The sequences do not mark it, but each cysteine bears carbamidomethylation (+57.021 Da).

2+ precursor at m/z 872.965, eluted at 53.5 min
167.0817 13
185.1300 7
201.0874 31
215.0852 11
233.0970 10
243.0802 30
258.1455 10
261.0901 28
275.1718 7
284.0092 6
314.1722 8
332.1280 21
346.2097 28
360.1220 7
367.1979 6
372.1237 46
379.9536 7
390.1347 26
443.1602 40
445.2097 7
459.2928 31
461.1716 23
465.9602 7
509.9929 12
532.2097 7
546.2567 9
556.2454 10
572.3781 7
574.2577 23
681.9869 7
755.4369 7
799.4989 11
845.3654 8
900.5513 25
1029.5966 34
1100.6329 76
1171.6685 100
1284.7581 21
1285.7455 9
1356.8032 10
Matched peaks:
| m/z | ion |
|---|---|
| 275.17 | y2 +QK |
| 346.21 | y3 +A |
| 459.29 | y4 +L |
| 572.38 | y5 +L |
| 799.50 | y7 +NL |
| 900.55 | y8 +T |
| 1029.60 | y9 +E |
| 1100.63 | y10 +A |
| 1171.67 | y11 +A |
| 1284.76 | y12 +L |
| 261.09 | b2 +EM |
| 390.13 | b3 +E |
| 461.17 | b4 +A |
| 574.26 | b5 +L |
| 845.37 | b8 +AAE |
| 258.15 | y2-NH3 |
| 243.08 | b2-H2O |
| 372.12 | b3-H2O |
| 443.16 | b4-H2O |
| 556.25 | b5-H2O |
| 233.10 | a2 |
| 546.26 | a5 |
| 185.13 | internal AL |
| 201.09 | internal EA |
| 314.17 | internal EAL |
| 332.13 | internal MEA |
| 445.21 | internal MEAL |
Best hit: EMEALAAETNLLLAQK (99%)
Elemental formula: C75H129N19O26S | Calculated mass: 1743.9077 Da | Matched intensity: 86% | Precursor neutral mass: 1743.915 Da

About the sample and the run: This sample is of Homo sapiens origin. enzyme=trypsin. Acquired with HCD fragmentation.